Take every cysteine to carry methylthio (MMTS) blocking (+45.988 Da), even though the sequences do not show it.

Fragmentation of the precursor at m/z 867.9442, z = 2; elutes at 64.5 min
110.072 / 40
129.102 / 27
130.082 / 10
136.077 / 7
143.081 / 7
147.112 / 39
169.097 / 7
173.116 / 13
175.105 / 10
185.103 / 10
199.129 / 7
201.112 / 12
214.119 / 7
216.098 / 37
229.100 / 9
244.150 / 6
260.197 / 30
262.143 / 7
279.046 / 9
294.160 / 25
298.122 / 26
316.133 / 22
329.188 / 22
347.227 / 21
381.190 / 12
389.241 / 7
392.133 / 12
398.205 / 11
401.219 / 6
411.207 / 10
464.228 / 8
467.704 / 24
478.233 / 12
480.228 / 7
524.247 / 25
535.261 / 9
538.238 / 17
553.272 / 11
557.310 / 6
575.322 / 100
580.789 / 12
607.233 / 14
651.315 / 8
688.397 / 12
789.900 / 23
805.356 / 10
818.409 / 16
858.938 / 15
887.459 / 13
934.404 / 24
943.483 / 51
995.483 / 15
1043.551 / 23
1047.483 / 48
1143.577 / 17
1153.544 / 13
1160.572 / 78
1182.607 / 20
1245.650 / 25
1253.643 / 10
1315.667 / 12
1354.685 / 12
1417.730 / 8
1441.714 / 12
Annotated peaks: 147.112 is y1; 260.197 is y2; 347.227 is y3; 575.322 is y5; 688.397 is y6; 1182.607 is y10; 1253.643 is y11; 1354.685 is y12; 1441.714 is y13; 789.900 is y14(2+); 818.409 is y15(2+); 294.160 is b3; 381.190 is b4; 553.272 is b6; 805.356 is b8; 934.404 is b9; 467.704 is b9(2+); 1047.483 is b10; 524.247 is b10(2+); 1160.572 is b11; 580.789 is b11(2+); 557.310 is y5-H2O; 464.228 is b5-H2O; 535.261 is b6-H2O; 129.102 is a2; 858.938 is prec-H2O(2+); 229.100 is int PM; 298.122 is int PMS-H2O; 316.133 is int PMS; 110.072 is imm(H)
Suggested sequence: VGHSTAHDEIIPMSIK
Probability: 99%
Matched intensity: 62% | Protein match: Malectin (MLEC, A0A8V1A1R4) | Taxon: Gallus gallus | Measured neutral mass: 1733.874 Da

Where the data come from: The sample originates from Gallus gallus. Experimental condition: strain: specific-pathogen-free White Leghorn; material: spleen; time: 4 days post-infection. The protease used was trypsin. The measurements were made on Q Exactive.